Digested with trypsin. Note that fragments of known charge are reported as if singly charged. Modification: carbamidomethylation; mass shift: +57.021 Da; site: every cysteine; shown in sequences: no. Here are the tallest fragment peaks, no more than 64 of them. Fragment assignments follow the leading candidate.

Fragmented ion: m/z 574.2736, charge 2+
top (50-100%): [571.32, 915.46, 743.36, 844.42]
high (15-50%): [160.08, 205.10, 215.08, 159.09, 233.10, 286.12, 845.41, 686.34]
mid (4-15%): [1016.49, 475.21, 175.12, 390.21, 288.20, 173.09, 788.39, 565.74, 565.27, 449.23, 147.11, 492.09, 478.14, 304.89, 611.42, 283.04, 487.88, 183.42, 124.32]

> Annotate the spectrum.
internal TA = 173.09, y(1) = 175.12, a(2) = 205.10, b(2)-H2O = 215.08, b(2) = 233.10, b(3)-H2O = 286.12, y(2) = 288.20, y(9)-H2O++ = 449.23, precursor-H2O++ = 565.27, y(5) = 571.32, y(6) = 686.34, y(7) = 743.36, y(8) = 844.42, y(9) = 915.46, y(10) = 1016.49

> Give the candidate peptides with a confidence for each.
MTATGN[Deamidated]GPELR (prob. 0.99)

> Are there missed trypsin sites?
None.

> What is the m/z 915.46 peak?
Ion: y(9). m/z: 915.46. Corresponds to the last 9 residues (ATGNGPELR), charge 1+.

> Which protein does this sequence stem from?
Endoribonuclease Dicer (LOC113498214, A0A7E5W011, Trichoplusia ni), residues 1584 to 1594 (shared; other genes: 1).